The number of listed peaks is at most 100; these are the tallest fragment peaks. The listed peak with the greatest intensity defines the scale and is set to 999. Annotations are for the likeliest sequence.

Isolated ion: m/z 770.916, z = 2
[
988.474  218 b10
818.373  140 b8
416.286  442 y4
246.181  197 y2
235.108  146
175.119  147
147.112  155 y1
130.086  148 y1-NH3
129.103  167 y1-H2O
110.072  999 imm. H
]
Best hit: GADGFRVDVAHGLVK, 0.90
PTMs: none
Chemical formula: C68H109N21O20
Bonds covered: 5 of 14
Precursor neutral mass: 1539.817 Da
Residues the ladder does not order: G1-D8, V9-A10, G12-L13

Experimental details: Sample organism: Microbacterium sp. LEw-1055. Sample conditions: strain: Viu22. The proteins had been digested by trypsin. The data come from Q Exactive HF.